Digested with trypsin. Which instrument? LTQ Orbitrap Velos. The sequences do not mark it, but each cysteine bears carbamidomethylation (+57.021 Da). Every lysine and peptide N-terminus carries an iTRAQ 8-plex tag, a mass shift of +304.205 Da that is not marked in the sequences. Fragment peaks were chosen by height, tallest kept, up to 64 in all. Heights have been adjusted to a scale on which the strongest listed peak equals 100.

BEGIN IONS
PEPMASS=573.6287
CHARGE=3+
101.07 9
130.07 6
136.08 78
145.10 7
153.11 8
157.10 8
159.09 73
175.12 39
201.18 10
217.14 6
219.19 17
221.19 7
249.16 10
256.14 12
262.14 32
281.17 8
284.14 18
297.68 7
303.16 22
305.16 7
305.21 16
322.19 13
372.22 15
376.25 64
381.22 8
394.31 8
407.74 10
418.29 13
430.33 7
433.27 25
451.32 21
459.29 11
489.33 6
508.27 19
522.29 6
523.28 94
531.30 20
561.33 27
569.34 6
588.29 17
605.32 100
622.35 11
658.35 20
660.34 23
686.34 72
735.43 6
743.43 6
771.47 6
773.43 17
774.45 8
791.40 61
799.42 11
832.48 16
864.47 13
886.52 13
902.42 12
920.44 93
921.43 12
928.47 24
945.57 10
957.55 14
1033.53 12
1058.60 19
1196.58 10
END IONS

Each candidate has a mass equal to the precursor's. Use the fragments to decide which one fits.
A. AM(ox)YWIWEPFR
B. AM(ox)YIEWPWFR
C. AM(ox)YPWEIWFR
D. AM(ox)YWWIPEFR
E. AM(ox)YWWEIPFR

B, peptide AM(ox)YIEWPWFR.

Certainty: 99%
Annotation:
136.08 → imm. Y
159.09 → imm. W
175.12 → y1
256.14 → internal-WP-CO
284.14 → internal-WP
303.16 → y4++
305.16 → y2-NH3
305.21 → intact tag
322.19 → y2
376.25 → b1
459.29 → b2-CH4SO
508.27 → y3
523.28 → b2
588.29 → y4-NH3
605.32 → y4
622.35 → b3-CH4SO
658.35 → a3
686.34 → b3
735.43 → b4-CH4SO
791.40 → y5
799.42 → b4
864.47 → b5-CH4SO
902.42 → y6-H2O
920.44 → y6
928.47 → b5
1033.53 → y7
1196.58 → y8